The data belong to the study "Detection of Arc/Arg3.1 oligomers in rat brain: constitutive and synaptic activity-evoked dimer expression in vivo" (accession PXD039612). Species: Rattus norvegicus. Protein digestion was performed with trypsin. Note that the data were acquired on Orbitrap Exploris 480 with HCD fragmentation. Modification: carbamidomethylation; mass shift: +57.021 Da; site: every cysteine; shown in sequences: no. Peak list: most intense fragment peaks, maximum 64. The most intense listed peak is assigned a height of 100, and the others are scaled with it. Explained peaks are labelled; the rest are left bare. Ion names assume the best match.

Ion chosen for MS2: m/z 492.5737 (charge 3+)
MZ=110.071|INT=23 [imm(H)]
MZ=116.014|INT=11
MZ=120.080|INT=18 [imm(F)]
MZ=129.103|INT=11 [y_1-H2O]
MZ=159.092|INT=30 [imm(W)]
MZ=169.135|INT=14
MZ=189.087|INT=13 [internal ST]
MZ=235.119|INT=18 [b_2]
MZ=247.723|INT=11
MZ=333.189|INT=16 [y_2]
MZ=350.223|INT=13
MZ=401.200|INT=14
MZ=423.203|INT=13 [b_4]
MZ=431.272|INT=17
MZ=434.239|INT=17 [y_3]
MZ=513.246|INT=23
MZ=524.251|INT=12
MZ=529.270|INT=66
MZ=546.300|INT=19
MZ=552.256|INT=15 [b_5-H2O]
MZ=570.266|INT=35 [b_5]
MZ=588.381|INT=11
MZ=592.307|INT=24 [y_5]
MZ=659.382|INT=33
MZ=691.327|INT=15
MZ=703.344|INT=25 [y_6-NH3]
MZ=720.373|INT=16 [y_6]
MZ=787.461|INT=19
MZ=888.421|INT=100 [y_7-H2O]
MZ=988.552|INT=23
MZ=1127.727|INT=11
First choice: HPSTFWQSATWK (99%)
Modifications: none; Molecular formula: C70H94N18O18; Mass error: -0.1 ppm; Intensity explained: 55%; Bonds covered: 7 of 11; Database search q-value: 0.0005; Observed mass: 1474.699 Da; Order not shown by the fragments: H1-P2, S3-T4, S8-A9, W11-K12